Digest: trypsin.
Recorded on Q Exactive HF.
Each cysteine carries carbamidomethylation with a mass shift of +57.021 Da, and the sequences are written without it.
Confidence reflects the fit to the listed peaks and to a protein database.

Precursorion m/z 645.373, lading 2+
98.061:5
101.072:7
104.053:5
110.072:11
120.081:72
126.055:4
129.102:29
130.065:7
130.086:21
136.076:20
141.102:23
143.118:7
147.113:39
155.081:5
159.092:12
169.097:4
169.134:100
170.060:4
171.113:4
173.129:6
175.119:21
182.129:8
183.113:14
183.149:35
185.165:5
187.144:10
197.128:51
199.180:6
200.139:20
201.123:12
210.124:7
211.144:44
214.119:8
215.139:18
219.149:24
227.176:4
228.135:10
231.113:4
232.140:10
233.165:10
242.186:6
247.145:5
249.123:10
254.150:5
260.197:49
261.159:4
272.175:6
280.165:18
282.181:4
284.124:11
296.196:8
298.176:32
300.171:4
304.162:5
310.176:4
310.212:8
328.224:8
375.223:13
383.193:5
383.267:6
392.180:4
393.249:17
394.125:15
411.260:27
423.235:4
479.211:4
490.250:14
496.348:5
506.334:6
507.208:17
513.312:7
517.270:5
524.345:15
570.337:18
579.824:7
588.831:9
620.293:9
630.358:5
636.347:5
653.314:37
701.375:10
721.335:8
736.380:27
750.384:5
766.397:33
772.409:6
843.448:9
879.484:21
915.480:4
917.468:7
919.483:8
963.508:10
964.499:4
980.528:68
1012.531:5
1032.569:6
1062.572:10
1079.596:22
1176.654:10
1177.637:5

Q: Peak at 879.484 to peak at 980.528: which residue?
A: Between the peaks lies a gap of 101.044, matching threonine (T), for which the residue mass is 101.048.

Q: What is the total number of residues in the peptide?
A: Length: 11 residues.

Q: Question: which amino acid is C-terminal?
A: K (lysine).

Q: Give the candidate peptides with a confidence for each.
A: IPVTLIYDDIK, probability 0.99

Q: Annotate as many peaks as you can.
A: 147.113 is y1, 260.197 is y2, 375.223 is y3, 490.250 is y4, 653.314 is y5, 766.397 is y6, 879.484 is y7, 980.528 is y8, 1079.596 is y9, 1176.654 is y10, 588.831 is y10^2+, 211.144 is b2, 310.212 is b3, 411.260 is b4, 524.345 is b5, 129.102 is y1-18, 130.086 is y1-17, 242.186 is y2-18, 963.508 is y8-17, 1062.572 is y9-17, 579.824 is y10-18^2+, 393.249 is b4-18, 506.334 is b5-18, 1012.531 is b9-18, 183.149 is a2, 383.267 is a4, 496.348 is a5, 280.165 is int(PVT-18), 298.176 is int(PVT), 328.224 is int(TLI), 392.180 is int(IYD), 394.125 is int(YDD), 507.208 is int(IYDD), 136.076 is Imm-Y